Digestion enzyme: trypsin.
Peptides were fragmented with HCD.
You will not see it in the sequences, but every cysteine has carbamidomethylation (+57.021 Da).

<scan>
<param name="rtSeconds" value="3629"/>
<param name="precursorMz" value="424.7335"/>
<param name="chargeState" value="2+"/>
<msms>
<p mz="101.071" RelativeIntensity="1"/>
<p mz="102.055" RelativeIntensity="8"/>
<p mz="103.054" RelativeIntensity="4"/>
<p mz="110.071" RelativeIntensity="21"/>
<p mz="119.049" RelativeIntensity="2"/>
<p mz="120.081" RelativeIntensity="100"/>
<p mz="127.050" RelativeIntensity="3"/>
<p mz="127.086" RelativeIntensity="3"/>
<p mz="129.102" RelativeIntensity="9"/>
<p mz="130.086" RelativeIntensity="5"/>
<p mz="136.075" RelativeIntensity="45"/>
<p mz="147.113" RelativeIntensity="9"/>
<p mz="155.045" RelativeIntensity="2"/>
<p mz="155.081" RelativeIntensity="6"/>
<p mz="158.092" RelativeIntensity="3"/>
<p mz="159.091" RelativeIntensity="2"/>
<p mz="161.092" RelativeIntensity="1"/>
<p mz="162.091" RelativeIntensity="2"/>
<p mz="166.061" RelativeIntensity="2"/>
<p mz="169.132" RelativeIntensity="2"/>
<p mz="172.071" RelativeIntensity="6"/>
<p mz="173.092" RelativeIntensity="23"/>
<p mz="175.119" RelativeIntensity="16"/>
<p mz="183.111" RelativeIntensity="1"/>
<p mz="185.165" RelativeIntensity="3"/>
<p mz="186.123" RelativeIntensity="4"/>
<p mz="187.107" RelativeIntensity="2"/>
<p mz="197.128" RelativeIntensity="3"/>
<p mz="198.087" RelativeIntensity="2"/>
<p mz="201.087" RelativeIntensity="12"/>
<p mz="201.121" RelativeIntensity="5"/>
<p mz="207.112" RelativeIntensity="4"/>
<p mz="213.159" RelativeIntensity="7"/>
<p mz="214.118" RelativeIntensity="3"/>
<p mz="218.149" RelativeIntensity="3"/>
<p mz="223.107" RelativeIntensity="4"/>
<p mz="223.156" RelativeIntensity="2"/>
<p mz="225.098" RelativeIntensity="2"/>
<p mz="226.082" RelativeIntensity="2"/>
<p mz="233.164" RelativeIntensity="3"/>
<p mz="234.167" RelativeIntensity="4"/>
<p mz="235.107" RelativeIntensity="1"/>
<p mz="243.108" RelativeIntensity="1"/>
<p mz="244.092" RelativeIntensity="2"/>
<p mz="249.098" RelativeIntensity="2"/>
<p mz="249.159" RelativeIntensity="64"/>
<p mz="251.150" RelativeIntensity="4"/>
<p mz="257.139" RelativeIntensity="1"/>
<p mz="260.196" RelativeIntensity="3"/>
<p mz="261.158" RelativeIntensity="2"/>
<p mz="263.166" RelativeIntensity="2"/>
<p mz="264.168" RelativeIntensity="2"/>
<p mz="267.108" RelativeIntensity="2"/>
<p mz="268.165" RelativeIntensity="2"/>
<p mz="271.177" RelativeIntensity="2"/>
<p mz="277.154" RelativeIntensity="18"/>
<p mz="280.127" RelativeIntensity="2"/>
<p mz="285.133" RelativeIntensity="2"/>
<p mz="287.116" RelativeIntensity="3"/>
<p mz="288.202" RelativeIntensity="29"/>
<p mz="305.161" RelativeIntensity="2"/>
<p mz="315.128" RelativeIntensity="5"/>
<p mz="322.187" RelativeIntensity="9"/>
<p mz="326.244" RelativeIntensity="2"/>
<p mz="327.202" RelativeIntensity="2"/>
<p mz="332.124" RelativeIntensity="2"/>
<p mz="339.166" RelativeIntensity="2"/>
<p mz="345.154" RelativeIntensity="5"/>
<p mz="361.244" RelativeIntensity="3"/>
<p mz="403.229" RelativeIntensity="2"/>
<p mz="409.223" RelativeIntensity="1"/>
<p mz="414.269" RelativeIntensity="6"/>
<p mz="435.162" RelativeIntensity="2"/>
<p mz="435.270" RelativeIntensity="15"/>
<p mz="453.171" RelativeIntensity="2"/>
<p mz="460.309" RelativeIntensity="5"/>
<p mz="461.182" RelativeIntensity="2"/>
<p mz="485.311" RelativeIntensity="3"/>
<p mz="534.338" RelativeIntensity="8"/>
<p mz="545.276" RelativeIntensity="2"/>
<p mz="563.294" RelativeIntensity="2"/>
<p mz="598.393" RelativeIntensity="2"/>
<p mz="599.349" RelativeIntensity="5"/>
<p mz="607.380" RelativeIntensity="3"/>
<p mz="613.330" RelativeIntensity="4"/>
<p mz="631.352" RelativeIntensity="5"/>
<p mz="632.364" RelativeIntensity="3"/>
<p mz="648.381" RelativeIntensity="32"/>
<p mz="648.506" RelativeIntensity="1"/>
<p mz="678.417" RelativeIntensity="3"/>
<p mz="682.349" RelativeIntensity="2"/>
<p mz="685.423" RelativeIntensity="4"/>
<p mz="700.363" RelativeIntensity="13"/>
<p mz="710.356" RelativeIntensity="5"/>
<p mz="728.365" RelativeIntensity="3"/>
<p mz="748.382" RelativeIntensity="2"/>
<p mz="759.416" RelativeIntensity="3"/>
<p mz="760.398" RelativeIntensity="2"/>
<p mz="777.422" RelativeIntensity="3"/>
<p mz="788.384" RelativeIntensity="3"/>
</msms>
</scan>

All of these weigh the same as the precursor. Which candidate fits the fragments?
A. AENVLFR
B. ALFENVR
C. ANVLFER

AENVLFR, candidate A. b and y ions matched in the spectrum: 8 for A, 2 for B and 2 for C.

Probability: 0.99
Labelled peaks:
mz,ion
102.055,imm(E)
120.081,imm(F)
158.092,y1-NH3
173.092,a2
175.119,y1
201.087,b2
305.161,y2-NH3
315.128,b3
322.187,y2
327.202,internal-NVL
435.270,y3
534.338,y4
631.352,y5-NH3
648.381,y5
759.416,y6-H2O
760.398,y6-NH3
777.422,y6